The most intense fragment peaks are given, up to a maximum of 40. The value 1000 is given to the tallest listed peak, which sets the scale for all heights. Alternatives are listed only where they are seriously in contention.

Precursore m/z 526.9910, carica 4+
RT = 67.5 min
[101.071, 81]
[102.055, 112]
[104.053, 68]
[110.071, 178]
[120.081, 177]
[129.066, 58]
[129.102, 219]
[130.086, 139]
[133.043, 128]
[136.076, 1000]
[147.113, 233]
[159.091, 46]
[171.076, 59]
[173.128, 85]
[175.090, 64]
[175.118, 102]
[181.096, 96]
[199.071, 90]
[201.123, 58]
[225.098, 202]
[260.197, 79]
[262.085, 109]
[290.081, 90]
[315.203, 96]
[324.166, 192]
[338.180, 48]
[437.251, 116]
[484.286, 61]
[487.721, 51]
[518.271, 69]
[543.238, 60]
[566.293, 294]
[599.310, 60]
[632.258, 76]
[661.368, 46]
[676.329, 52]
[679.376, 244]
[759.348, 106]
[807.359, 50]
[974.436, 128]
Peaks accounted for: {"147.113": "y1 +K", "260.197": "y2 +L", "484.286": "y4 +SH", "599.310": "y5 +D", "759.348": "y6 +C[Carbamidomethyl]", "974.436": "y8 +SQ", "487.721": "y8++", "632.258": "y10++ +C[Carbamidomethyl]E", "225.098": "b2 +SH", "324.166": "b3 +V", "437.251": "b4 +L", "566.293": "b5 +E", "679.376": "b6 +L", "129.102": "y1-H2O", "130.086": "y1-NH3", "543.238": "y9-H2O++", "661.368": "b6-H2O", "262.085": "int. C[Carbamidomethyl]E-CO", "290.081": "int. C[Carbamidomethyl]E", "338.180": "int. SHL", "101.071": "immonium Q", "102.055": "immonium E", "110.071": "immonium H", "133.043": "immonium C(cam)", "136.076": "immonium Y"}
Proposed peptides:
* SHVLELYC[Carbamidomethyl]ESQC[Carbamidomethyl]DSHLK | confident
PTMs: carbamidomethylation on C8 and carbamidomethylation on C12 | Elemental formula: C88H137N25O31S2 | Matched intensity: 78% | Observed mass: 2103.935 Da | Order not fixed by the main ion series: S1-H2, C8-E9, S10-Q11, S14-H15

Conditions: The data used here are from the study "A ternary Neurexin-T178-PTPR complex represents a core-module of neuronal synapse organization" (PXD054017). The study covers Mus musculus and Rattus norvegicus. Sample conditions: material: brain membrane fraction; treatment: none (input membranes); method: Q Exactive HF-X, HCD top25. The digestion used trypsin. Dissociation method: HCD.